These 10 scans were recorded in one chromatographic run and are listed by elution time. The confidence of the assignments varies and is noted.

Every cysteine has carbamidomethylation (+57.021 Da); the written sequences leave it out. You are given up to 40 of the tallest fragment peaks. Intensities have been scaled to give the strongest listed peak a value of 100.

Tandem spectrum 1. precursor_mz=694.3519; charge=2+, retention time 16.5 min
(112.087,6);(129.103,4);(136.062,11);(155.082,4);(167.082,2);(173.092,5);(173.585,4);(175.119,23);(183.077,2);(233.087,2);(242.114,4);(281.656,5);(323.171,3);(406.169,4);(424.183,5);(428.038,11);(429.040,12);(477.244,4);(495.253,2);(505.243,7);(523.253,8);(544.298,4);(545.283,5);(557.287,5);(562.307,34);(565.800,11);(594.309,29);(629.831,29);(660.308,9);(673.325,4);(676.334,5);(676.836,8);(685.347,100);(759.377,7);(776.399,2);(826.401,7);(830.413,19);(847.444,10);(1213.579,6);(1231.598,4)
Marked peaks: 175.12 (y1), 562.31 (y5), 776.40 (y7), 847.44 (y8), 565.80 (y11 2+), 594.31 (y12 2+), 629.83 (y13 2+), 826.40 (b9), 1213.58 (b13), 544.30 (y5-H2O), 545.28 (y5-NH3), 660.31 (y6-NH3), 759.38 (y7-NH3), 830.41 (y8-NH3), 557.29 (y11-NH3 2+), 183.08 (b2-H2O), 424.18 (b5-H2O), 523.25 (b6-H2O), 173.09 (a2), 685.35 (precursor-H2O 2+), 155.08 (internal-GP), 242.11 (internal-GPS), 112.09 (Imm-R-NH3)
Candidate: EAGPSVAVDSSGRR
Probability correct: 99%
Mods: none | Mass error: +2.9 ppm | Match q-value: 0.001 | Protein: Plakophilin-2 (PKP2, Q99959)

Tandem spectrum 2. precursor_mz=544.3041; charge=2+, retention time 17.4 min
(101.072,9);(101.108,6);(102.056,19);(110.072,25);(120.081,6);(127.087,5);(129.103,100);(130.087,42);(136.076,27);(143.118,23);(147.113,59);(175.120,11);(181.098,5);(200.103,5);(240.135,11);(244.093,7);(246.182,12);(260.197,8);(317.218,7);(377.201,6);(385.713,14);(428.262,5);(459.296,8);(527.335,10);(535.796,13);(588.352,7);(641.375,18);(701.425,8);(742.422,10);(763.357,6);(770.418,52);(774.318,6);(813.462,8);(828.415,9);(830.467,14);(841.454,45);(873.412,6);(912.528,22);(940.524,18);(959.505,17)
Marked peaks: 147.11 (y1), 260.20 (y2), 459.30 (y4), 701.43 (y6), 830.47 (y7), 959.51 (y8), 828.42 (b7), 129.10 (y1-H2O), 130.09 (y1-NH3), 240.14 (b2-H2O), 101.11 (a1), 535.80 (precursor-NH3 2+), 101.07 (Imm-Q), 102.06 (Imm-E)
Candidate: KEEIEAQIK
Probability correct: 99%
Mods: none | Mass error: +1.4 ppm | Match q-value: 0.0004 | Protein: 26S proteasome non-ATPase regulatory subunit 9 (PSMD9, O00233)

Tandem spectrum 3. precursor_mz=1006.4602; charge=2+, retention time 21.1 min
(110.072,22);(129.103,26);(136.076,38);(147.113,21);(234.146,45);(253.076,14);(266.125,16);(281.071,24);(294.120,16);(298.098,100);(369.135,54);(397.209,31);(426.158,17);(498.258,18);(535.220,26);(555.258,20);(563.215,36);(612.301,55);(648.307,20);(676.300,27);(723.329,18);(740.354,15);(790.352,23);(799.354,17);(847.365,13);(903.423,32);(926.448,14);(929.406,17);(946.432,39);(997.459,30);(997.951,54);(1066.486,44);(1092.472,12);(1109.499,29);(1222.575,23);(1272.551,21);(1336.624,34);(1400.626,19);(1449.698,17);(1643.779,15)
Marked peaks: 147.11 (y1), 234.15 (y2), 397.21 (y3), 498.26 (y4), 612.30 (y6), 740.35 (y7), 903.42 (y8), 1066.49 (y9), 1222.58 (y11), 1336.62 (y12), 1449.70 (y13), 1643.78 (y15), 926.45 (y17 2+), 298.10 (b2), 369.14 (b3), 426.16 (b4), 563.22 (b5), 676.30 (b6), 790.35 (b7), 847.37 (b8), 946.43 (b9), 1109.50 (b10), 555.26 (b10 2+), 1272.55 (b11), 1400.63 (b12), 129.10 (y1-H2O), 723.33 (y7-NH3), 929.41 (b9-NH3), 1092.47 (b10-NH3), 799.35 (b15-H2O 2+), 535.22 (a5), 648.31 (a6), 997.46 (precursor-H2O 2+), 997.95 (precursor-NH3 2+), 266.13 (internal-HAG), 110.07 (Imm-H), 136.08 (Imm-Y)
Candidate: CHAGHLNGVYYQGGTYSK
Probability correct: 99%
Mods: only the fixed ones | Mass error: +2.6 ppm | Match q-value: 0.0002 | Protein: Fibrinogen gamma chain (FGG, P02679)

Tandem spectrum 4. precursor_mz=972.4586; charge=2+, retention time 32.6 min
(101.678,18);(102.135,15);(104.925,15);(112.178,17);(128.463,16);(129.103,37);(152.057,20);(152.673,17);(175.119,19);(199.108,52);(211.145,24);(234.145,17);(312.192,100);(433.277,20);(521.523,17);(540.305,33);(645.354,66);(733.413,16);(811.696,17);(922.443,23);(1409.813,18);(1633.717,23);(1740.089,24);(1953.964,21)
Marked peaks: 234.15 (y2), 433.28 (y4), 645.35 (y6), 199.11 (b2), 312.19 (b3), 540.31 (b5), 129.10 (y1-H2O), 211.15 (internal-PL)
Candidate: TPLLDEEEEENPDKASK
Probability correct: 90%
Mods: none | Mass error: +1.0 ppm | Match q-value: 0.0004 | Protein: Plasma membrane calcium-transporting ATPase 4 (ATP2B4, P23634)

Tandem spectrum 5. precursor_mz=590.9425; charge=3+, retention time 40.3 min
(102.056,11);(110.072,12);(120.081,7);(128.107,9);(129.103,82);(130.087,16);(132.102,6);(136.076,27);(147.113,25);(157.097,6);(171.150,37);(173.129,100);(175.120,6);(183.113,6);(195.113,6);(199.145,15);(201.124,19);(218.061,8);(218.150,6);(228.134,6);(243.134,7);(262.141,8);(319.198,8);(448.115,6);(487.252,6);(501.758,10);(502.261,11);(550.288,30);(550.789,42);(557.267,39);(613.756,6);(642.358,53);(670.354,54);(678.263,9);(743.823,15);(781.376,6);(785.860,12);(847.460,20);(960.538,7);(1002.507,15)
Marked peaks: 147.11 (y1), 262.14 (y2), 847.46 (y8), 960.54 (y9), 785.86 (y14 2+), 201.12 (b2), 129.10 (y1-H2O), 130.09 (y1-NH3), 183.11 (b2-H2O), 173.13 (a2), 448.12 (internal-GCDD), 136.08 (Imm-Y)
Candidate: SIGCDDYLGSDKVVDK
Probability correct: 90%
Mods: only the fixed ones | Mass error: -4.8 ppm | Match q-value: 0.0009 | Protein: Thrombospondin type-1 domain-containing protein 4 (THSD4, Q6ZMP0)

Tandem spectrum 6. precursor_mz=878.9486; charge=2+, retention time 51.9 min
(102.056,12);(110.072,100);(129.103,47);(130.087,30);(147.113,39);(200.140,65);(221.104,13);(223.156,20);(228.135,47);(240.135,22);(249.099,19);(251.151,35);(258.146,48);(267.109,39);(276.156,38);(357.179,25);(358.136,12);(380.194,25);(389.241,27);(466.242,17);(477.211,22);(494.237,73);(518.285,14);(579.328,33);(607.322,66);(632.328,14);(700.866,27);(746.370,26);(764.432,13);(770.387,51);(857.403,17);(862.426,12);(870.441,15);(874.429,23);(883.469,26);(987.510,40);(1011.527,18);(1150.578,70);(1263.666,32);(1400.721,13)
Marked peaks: 147.11 (y1), 276.16 (y2), 389.24 (y3), 518.29 (y4), 632.33 (y5), 746.37 (y6), 874.43 (y7), 987.51 (y8), 1150.58 (y9), 1263.67 (y10), 1400.72 (y11), 700.87 (y11 2+), 228.14 (b2), 357.18 (b3), 494.24 (b4), 607.32 (b5), 770.39 (b6), 883.47 (b7), 1011.53 (b8), 129.10 (y1-H2O), 130.09 (y1-NH3), 258.15 (y2-H2O), 857.40 (y7-NH3), 477.21 (b4-NH3), 200.14 (a2), 466.24 (a4), 579.33 (a5), 870.44 (precursor-NH3 2+), 223.16 (internal-HL-CO), 249.10 (internal-EH-H2O), 251.15 (internal-HL), 267.11 (internal-EH), 358.14 (internal-NNE), 380.19 (internal-LEH), 102.06 (Imm-E), 110.07 (Imm-H)
Candidate: NLEHLYLQNNEIEK
Probability correct: 99%
Mods: none | Mass error: +2.0 ppm | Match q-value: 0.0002 | Protein: Osteomodulin (OMD, Q99983)

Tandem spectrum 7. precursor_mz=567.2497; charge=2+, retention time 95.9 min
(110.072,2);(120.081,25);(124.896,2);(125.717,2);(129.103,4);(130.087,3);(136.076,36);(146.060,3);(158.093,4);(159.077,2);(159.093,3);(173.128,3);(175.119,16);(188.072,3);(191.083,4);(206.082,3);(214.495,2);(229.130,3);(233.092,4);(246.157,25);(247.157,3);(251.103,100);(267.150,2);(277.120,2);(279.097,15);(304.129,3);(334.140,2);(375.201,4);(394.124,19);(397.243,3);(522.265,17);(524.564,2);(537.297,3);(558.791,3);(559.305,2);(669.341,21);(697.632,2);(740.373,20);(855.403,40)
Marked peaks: 175.12 (y1), 740.37 (y6), 855.40 (y7), 279.10 (b2), 394.12 (b3), 158.09 (y1-NH3), 251.10 (a2), 159.08 (internal-GT), 120.08 (Imm-F), 136.08 (Imm-Y)
Candidate: YDDGTFYPR
Probability correct: 75%

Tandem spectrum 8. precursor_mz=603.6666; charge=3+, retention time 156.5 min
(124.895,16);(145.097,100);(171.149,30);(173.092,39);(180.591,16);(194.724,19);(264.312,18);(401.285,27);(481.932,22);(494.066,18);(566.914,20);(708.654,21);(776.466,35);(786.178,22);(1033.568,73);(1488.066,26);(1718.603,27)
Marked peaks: 1033.57 (b9)
Candidate: HVVFGHVKEGMDVVKK
Probability correct: 60%

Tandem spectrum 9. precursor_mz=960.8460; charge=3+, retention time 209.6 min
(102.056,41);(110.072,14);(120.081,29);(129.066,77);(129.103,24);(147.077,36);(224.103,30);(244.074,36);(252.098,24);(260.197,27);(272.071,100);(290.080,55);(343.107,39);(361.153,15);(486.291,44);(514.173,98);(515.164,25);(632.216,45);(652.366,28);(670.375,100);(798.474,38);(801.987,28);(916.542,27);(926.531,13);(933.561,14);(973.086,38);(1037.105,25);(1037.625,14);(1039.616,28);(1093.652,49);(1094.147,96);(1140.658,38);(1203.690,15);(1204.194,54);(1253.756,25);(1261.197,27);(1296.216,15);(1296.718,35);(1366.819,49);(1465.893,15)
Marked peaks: 260.20 (y2), 486.29 (y4), 670.38 (y6), 798.47 (y7), 926.53 (y8), 1039.62 (y9), 1140.66 (y10), 1253.76 (y11), 1366.82 (y12), 1465.89 (y13), 801.99 (y14 2+), 1037.11 (y18 2+), 1093.65 (y19 2+), 1203.69 (y21 2+), 1296.22 (y23 2+), 290.08 (b2), 129.10 (y1-H2O), 652.37 (y6-H2O), 272.07 (b2-H2O), 343.11 (b3-H2O), 514.17 (b5-H2O), 515.16 (b5-NH3), 102.06 (a1), 110.07 (Imm-H), 1094.15 (y19 2+ 13C), 1296.72 (y23 2+ 13C)
Candidate: ECANGYLELLDHVLLTLQKPSPELK
Probability correct: 99%
Mods: only the fixed ones | Mass error: +2.0 ppm | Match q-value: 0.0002 | Protein: Talin-1 (TLN1, Q9Y490)

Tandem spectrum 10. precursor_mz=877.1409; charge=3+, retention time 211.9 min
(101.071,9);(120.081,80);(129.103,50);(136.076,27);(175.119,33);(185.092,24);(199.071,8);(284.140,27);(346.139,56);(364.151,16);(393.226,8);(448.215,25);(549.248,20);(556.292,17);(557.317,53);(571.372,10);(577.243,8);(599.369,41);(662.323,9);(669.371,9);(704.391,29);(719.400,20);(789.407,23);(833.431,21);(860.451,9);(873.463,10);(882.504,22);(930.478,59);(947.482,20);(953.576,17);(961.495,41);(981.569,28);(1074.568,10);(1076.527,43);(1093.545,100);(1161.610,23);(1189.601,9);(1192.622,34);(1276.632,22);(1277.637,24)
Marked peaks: 175.12 (y1), 393.23 (y3), 556.29 (y4), 669.37 (y5), 873.46 (y7), 930.48 (y8), 1093.55 (y9), 1192.62 (y10), 599.37 (b5), 882.50 (b7), 981.57 (b8), 719.40 (b13 2+), 1076.53 (y9-NH3), 120.08 (b2-NH3 2+), 571.37 (a5), 953.58 (a8), 284.14 (internal-PW), 101.07 (Imm-Q), 136.08 (Imm-Y)
Candidate: VRVPFPWVGTGQLVYGGFLYFAR
Probability correct: 99%
Mods: none | Mass error: +0.1 ppm | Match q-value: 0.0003 | Protein: Olfactomedin-like protein 3 (OLFML3, Q9NRN5)

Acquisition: Species of origin: Homo sapiens. Sample conditions: material: brain tumor tissue; clinical group: meningioma. The proteins underwent trypsin digestion. The fragmentation method was HCD, and the measurements were made on Q Exactive.